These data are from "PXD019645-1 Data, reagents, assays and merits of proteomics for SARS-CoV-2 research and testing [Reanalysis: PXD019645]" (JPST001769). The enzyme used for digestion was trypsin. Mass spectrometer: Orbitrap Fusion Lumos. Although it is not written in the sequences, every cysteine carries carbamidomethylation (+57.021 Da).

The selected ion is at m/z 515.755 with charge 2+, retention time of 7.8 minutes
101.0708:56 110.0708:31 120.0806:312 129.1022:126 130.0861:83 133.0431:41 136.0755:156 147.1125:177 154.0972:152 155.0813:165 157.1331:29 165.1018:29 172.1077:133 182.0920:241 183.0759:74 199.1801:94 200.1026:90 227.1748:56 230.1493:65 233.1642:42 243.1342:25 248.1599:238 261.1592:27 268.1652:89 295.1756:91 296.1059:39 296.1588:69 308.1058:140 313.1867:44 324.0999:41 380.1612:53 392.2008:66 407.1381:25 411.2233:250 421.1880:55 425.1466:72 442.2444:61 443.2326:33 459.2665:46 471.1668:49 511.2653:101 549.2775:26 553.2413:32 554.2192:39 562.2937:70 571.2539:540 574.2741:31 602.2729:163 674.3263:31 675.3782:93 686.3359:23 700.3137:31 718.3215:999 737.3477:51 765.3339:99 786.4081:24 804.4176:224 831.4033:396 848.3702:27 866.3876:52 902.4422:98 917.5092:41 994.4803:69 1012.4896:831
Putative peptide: QAIFCYTK
ID confidence: firm
Modified residues: only the fixed ones
Formula: C47H71N11O13S
Calculated monoisotopic mass: 1029.4954 Da
Share of listed intensity explained: 68%
Bond coverage: 7 of 7
Residues the ladder does not order: none
Fragment matches: {"y5": 718.3215, "y4": 571.2539, "y6": 831.4033, "imm. F": 120.0806, "y3": 411.2233, "b2-18": 182.0920, "y2": 248.1599, "y1": 147.1125, "b5-18": 602.2729, "imm. Y": 136.0755, "internal FC": 308.1058, "a2": 172.1077, "y1-18": 129.1022, "b6-18": 765.3339, "y7": 902.4422, "b3-18": 295.1756, "b2": 200.1026, "y1-17": 130.0861, "b2-17": 183.0759, "internal CYT": 425.1466, "b3-17": 296.1588, "y2-18": 230.1493, "b4-18": 442.2444, "a1": 101.0708, "internal IFC": 421.1880, "b7-18": 866.3876, "internal FCY": 471.1668, "b3": 313.1867, "internal IF-28": 233.1642, "internal CY": 324.0999, "imm. C(cam)": 133.0431, "internal CY-28": 296.1059, "b4-17": 443.2326, "y4-18": 553.2413, "y5-18": 700.3137, "internal IF": 261.1592, "internal CYT-18": 407.1381}